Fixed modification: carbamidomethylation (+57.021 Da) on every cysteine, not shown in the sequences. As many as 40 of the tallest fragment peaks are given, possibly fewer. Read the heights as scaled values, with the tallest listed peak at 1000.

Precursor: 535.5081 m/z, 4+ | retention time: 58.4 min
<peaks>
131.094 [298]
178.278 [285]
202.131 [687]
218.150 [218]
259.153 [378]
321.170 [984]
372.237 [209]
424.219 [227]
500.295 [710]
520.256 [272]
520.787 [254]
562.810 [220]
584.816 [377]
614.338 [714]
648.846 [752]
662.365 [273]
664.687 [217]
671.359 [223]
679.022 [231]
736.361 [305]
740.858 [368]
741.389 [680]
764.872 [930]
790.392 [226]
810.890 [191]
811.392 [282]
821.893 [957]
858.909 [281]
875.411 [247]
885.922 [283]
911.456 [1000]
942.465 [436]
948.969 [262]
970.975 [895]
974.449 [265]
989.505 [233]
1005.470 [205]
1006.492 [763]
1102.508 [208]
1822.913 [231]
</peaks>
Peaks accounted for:
131.094  z1 +K
520.256  z4 +EM(ox)I
858.909  z15^2
424.219  c4
810.890  c15^2
875.411  c16^2 +E
1005.470  c18^2 +M(ox)I
811.392  c15^2 M+1
Best hit: STAFRGDRGNDESPIEM(ox)IK
Est. probability: 60%
Neutral mass: 2138.003 Da

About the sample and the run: The biological material was derived from Mus musculus. Recorded for this sample: material: hippocampal synaptosomes; treatment: DSSO cross-linking. Enzyme: trypsin. Instrument used: LTQ Orbitrap. Fragmentation used: ETD.